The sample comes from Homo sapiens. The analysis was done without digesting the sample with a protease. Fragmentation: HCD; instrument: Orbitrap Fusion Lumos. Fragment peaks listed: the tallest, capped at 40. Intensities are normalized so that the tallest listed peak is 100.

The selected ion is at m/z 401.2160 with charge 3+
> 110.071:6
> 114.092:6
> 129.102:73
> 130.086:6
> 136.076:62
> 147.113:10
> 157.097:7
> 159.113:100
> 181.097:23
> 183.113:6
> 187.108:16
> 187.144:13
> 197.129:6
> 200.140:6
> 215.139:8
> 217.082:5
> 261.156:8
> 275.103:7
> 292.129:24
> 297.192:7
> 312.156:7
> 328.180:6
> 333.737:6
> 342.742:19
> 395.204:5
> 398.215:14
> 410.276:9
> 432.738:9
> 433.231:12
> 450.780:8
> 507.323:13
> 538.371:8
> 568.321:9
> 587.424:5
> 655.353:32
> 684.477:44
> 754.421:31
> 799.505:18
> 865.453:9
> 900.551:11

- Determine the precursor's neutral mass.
  1200.626 Da, where the mass equals 3 times (m/z − 1.00728).

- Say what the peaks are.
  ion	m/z
y(1)	147.113
y(2)	261.156
y(3)	398.215
y(5)	568.321
y(6)	655.353
y(6)++	328.180
y(7)	754.421
b(2)	157.097
y(1)-NH3	130.086
y(8)-NH3	865.453
y(8)-H2O++	432.738
y(8)-NH3++	433.231
a(2)	129.102
int(YQ)	292.129
int(SGLH)	395.204
H immonium	110.071
Y immonium	136.076

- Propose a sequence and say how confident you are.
  GVYQVSGLHNK
Reliability: very strong, 99%
Other possibilities: nothing close
Probably co-isolated: SVLTDPAKLKK (3+, m/z 400.58): b(2) 187.108, y(5) 587.424, y(6) 684.477, y(7) 799.505, y(8) 900.551